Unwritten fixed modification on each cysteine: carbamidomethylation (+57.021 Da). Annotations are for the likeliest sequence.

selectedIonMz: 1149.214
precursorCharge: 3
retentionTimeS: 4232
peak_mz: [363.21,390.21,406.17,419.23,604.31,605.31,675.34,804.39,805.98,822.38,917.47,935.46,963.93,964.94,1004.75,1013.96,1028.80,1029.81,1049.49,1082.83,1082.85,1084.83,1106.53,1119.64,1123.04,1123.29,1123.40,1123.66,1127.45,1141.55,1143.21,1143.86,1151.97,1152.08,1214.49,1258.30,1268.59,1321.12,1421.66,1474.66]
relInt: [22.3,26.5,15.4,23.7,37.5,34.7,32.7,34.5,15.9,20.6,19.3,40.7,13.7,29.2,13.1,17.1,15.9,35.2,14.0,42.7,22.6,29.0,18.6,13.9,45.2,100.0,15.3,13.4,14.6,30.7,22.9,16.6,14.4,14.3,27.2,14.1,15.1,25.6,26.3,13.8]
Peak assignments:
ion	m/z
y10	1268.59
y16++	963.93
y23++	1321.12
y30+++	1082.83
b4	419.23
b7	604.31
b8	675.34
b9	804.39
b10	917.47
prec-NH3+++	1143.21
Best match: VVYGGGAAEISCALAVSQEADKCPTLEQYAMR at M+1
Estimated probability: 0.50
Alternatives: VVYGGGAAEISCALAVSQ[Deamidated]EADKCPTLEQYAMR (prob. 0.10)
Deamidation and a 13C precursor both add about 1 Da.

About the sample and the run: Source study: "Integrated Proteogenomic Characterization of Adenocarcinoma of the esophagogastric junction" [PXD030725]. Sample origin: Homo sapiens. The sample: material: esophagogastric junction tissue. The digest was prepared with trypsin. The instrument was autoflex.